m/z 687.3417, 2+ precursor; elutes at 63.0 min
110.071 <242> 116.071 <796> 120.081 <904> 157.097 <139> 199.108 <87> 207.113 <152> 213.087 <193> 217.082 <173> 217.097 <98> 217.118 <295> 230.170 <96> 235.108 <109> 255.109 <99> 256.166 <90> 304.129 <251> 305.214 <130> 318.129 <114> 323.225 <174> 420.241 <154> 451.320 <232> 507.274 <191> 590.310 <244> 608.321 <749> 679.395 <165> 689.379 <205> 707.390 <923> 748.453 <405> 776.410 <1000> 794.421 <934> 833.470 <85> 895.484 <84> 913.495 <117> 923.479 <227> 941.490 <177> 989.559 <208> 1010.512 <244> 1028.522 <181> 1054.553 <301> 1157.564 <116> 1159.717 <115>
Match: [TMTpro]-DSTVSFSETP - 0.99
Modified residues: a TMTpro tag on the N-terminus
Molecular formula: C53[13C]7H93N11[15N]2O23
Calculated mass: 1372.6683 Da
Precursor mass error: +0.4 ppm
Matched intensity: 76%
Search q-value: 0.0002
Protein: FAS-associated death domain protein (Fadd, Q8R2E7)
Position in protein: 199-208
Species: Rattus norvegicus
Matched peaks: b(5)-H2O (776.410) | b(5) (794.421) | b(4) (707.390) | imm F (120.081) | y(1) (116.071) | b(3) (608.321) | y(2) (217.118) | b(3)-H2O (590.310) | b(7)-H2O (1010.512) | b(6)-H2O (923.479) | b(4)-H2O (689.379) | b(2) (507.274) | b(7) (1028.522) | b(6) (941.490) | SE internal (217.082) | a(4) (679.395) | b(1) (420.241) | SF-CO internal (207.113) | intact tag (305.214) | a(6) (913.495) | b(8) (1157.564) | SET internal (318.129) | SF internal (235.108) | SF-H2O internal (217.097) | y(2)-H2O (199.108)

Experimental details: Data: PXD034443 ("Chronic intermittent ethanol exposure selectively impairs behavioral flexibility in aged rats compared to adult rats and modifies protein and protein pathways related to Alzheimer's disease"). Organism of origin: Rattus norvegicus. Sample conditions: material: hippocampus; time: aged (70 weeks old at start); tmt mix: ethanol gavage and water gavage rats; fraction: 11. The sample was digested using trypsin. The mass spectrometer used for acquisition was Q Exactive HF.